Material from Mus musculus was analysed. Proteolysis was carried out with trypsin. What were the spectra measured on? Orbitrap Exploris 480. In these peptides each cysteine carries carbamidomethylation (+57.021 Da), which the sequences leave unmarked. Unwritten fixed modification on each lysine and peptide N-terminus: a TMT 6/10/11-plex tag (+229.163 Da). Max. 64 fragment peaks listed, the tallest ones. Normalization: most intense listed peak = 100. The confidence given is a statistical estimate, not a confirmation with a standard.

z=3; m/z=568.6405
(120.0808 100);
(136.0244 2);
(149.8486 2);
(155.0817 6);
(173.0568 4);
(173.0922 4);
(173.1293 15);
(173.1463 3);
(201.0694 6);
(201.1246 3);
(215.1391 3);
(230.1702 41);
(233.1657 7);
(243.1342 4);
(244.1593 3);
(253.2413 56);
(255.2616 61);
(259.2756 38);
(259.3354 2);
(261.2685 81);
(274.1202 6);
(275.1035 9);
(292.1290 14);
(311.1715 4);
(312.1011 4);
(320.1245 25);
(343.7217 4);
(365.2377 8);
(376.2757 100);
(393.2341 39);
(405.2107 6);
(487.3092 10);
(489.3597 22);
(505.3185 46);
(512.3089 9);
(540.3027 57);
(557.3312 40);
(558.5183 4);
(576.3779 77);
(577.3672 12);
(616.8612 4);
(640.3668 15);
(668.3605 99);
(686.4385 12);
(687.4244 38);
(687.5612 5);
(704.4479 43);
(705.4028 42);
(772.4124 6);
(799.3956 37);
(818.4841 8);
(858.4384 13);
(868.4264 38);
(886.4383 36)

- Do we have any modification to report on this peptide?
  Modifications to report: none.

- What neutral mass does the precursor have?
  Using (m/z − 1.00728) × 3, the mass is 1702.900 Da.

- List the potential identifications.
  YFQMSLEAEK
Reliability: secure

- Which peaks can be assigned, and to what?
  120.0808  imm(F)
173.1293  int(SL-CO)
201.1246  int(SL)
215.1391  int(LE-CO)
230.1702  cleaved tag
243.1342  int(LE)
244.1593  y_2-H2O++
365.2377  a_1
376.2757  y_1
393.2341  b_1
487.3092  y_2-H2O
505.3185  y_2
512.3089  a_2
540.3027  b_2
640.3668  a_3
668.3605  b_3
705.4028  y_4
799.3956  b_4
818.4841  y_5
858.4384  a_5
868.4264  b_5-H2O
886.4383  b_5

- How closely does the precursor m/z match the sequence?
  The computed m/z is 568.6408; the error is therefore -0.5 ppm.

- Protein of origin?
  Laminin subunit beta-1 (Lamb1, P02469), residues 1324 to 1333.

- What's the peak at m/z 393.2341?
  That's b_1 at m/z 393.2341, in other words the first residue (Y), charge 1+.